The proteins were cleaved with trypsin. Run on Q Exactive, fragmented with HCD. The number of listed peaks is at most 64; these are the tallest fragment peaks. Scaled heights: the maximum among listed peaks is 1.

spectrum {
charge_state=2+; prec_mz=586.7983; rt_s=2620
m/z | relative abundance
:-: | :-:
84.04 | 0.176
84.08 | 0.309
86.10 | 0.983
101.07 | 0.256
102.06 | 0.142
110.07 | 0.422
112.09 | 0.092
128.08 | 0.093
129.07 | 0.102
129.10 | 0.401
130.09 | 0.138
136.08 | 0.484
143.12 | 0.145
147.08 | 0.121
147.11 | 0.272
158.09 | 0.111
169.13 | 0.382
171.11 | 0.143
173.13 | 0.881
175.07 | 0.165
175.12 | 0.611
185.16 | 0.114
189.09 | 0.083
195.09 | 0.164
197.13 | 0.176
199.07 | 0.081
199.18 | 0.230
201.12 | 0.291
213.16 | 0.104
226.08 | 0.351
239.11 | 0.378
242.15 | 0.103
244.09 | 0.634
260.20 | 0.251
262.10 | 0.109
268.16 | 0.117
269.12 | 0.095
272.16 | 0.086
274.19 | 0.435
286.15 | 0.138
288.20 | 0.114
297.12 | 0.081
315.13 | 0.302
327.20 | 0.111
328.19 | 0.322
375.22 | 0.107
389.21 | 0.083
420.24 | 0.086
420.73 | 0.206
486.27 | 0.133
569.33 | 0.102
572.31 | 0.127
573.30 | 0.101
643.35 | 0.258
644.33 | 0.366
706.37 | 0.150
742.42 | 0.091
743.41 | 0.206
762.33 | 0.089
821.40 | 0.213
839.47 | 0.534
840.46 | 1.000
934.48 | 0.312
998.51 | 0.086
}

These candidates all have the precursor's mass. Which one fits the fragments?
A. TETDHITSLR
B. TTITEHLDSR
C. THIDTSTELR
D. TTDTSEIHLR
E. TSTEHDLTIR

THIDTSTELR, labeled C.

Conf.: confident, 99%
Ions assigned:
- 175.12: y1 +R
- 288.20: y2 +L
- 706.37: y6
- 821.40: y7 +D
- 934.48: y8 +I
- 239.11: b2 +TH
- 158.09: y1-NH3
- 84.04: immonium E-H2O
- 86.10: immonium L/I
- 102.06: immonium E
- 110.07: immonium H
- 112.09: immonium R-NH3